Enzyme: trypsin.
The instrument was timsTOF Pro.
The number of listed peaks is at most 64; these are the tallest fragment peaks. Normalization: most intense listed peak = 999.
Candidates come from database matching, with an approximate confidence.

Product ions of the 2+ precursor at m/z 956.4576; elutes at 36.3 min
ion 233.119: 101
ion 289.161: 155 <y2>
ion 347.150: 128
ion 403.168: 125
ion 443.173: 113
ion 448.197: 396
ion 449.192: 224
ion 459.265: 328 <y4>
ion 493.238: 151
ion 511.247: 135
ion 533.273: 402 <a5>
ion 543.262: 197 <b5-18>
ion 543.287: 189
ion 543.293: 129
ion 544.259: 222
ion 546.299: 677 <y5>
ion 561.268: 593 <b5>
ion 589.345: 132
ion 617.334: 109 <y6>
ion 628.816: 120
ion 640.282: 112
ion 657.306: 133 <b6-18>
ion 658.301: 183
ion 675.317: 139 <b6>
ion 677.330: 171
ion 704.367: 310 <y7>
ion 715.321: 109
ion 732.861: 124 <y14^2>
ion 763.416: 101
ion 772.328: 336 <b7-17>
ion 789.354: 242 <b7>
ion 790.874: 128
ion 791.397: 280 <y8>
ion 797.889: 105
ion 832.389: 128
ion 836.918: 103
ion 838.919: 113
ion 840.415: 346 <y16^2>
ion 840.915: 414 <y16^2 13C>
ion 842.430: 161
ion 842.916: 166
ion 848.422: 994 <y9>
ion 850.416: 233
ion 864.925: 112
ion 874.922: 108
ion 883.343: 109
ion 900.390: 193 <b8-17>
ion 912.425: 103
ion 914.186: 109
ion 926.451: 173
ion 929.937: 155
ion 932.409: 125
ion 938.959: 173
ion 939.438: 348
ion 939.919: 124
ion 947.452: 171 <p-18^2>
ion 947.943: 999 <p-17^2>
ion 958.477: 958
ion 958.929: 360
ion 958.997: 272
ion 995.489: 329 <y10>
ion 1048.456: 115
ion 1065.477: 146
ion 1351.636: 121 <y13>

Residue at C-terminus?
That is arginine (R).

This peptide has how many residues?
The peptide has 18 residues.

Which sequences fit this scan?
  TMNTLNNQFGSSASGLNR - 99%

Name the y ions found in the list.
y2, y4, y5, y6, y7, y8, y9, y10, y13, y14 and y16.

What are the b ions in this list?
b5, b6 and b7.

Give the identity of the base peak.
m/z: 947.943 | Ion: p-17^2 | Description: the whole peptide after loss of ammonia

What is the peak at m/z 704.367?
The peak at m/z 704.367 is the ion y7, which here means the last 7 residues (SASGLNR), charge 1+.